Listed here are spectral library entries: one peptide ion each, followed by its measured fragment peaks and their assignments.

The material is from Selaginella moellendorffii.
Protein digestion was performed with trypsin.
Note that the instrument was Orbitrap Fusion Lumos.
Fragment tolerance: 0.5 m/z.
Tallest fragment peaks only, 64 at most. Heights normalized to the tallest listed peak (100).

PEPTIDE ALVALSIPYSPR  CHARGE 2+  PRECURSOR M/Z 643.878
[466.50]=12; [468.51]=16 (b(5)); [492.86]=6; [537.54]=48 (b(6)-H2O); [538.59]=10 (b(6)-H2O isotope); [551.80]=9; [552.51]=6; [555.54]=14 (b(6));
[575.69]=8; [576.74]=5; [585.41]=29; [592.48]=12; [599.40]=6; [605.63]=7; [608.38]=7; [614.34]=13;
[616.68]=5; [619.51]=100 (y(5)); [620.49]=30 (y(5) isotope); [621.59]=6; [622.66]=9; [623.84]=7; [625.69]=7; [626.51]=16;
[628.79]=8; [629.66]=9; [630.76]=11; [631.64]=17; [632.57]=11; [634.29]=18; [635.26]=47 (prec-H2O²⁺); [636.10]=10;
[637.34]=5; [650.62]=15 (b(7)-H2O); [651.55]=6 (b(7)-H2O isotope); [668.65]=14 (b(7)); [690.76]=7; [703.27]=19; [717.63]=8; [732.60]=20 (y(6));
[733.52]=8 (y(6) isotope); [734.57]=12; [738.76]=13; [755.22]=6; [759.70]=5; [762.82]=8; [771.31]=7; [779.96]=6;
[780.71]=6; [789.64]=7; [795.78]=39; [796.72]=8; [810.70]=8; [811.79]=6; [812.83]=7; [819.67]=34 (y(7));
[820.68]=13 (y(7) isotope); [821.65]=18; [822.58]=11; [829.83]=8; [839.36]=6; [877.27]=10; [932.77]=11 (y(8)); [1003.78]=7 (y(9))
Posterior probability: 0.99

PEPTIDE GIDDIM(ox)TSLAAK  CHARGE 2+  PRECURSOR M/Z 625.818
[286.15]=8 (b(3)); [289.27]=7 (y(3)); [379.29]=10; [401.27]=7 (b(4)); [402.39]=9 (y(4)); [486.40]=6 (a(5)); [489.53]=10 (y(5)); [492.48]=6;
[514.41]=21 (b(5)); [519.64]=12; [531.89]=9; [533.30]=18; [534.94]=8; [540.99]=29 (y(10)²⁺); [573.28]=8; [588.83]=5;
[590.49]=21 (y(6)); [591.57]=9 (y(6) isotope); [594.20]=12; [597.21]=6; [599.36]=5; [602.77]=6; [603.80]=7; [604.97]=5;
[606.51]=8; [607.82]=12; [608.50]=15; [610.75]=5; [611.83]=9; [613.20]=14; [613.86]=11; [614.72]=15;
[616.21]=24; [617.14]=100 (prec-H2O²⁺); [618.01]=11; [661.45]=8 (b(6)); [719.55]=6 (y(7)-H2O); [735.48]=5; [737.52]=57 (y(7)); [738.50]=18 (y(7) isotope);
[741.77]=5; [750.55]=12; [762.62]=8 (b(7)); [806.69]=6; [823.79]=7; [849.63]=6 (b(8)); [850.62]=19 (y(8)); [851.71]=6 (y(8) isotope);
[865.55]=14; [873.63]=12; [962.73]=7 (b(9)); [965.75]=16 (y(9)); [966.69]=34; [967.63]=5; [1015.73]=6 (b(10)-H2O); [1033.78]=12 (b(10));
[1034.69]=6 (b(10) isotope); [1038.88]=7; [1065.76]=6; [1080.71]=46 (y(10)); [1081.77]=19 (y(10) isotope); [1086.78]=8; [1104.77]=19 (b(11)); [1105.70]=8 (b(11) isotope)
Posterior probability: 0.99

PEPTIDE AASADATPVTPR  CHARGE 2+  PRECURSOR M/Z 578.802
[272.17]=3; [373.28]=4 (y(3)); [446.30]=5; [449.52]=4; [470.77]=3; [481.22]=4; [499.07]=7; [508.08]=4;
[529.50]=5; [533.78]=4; [538.22]=4; [539.62]=4; [543.20]=3; [545.37]=5; [547.53]=3; [551.27]=4;
[552.29]=5; [553.40]=6; [557.26]=8; [558.02]=4; [558.64]=4; [559.51]=7; [560.25]=8; [561.10]=13;
[562.62]=13; [563.33]=3; [563.98]=6; [564.88]=4; [566.29]=9; [567.31]=18; [568.24]=9; [569.60]=100 (y(5));
[570.47]=48; [571.34]=6; [588.48]=4 (b(7)); [621.71]=3; [634.58]=4; [651.98]=14; [670.48]=11 (y(6)); [671.53]=4 (y(6) isotope);
[672.23]=3; [673.10]=3; [674.56]=5; [677.58]=5; [694.41]=3; [695.34]=4; [711.02]=3; [713.59]=4;
[727.32]=4; [729.59]=4; [731.67]=4; [741.62]=5 (y(7)); [750.01]=3; [760.28]=3; [766.64]=4; [775.68]=7;
[784.57]=6 (b(9)); [785.66]=3 (b(9) isotope); [856.62]=8 (y(8)); [857.74]=3 (y(8) isotope); [867.67]=4 (b(10)-H2O); [885.62]=9 (b(10)); [886.56]=5 (b(10) isotope); [991.74]=5
Posterior probability: 0.99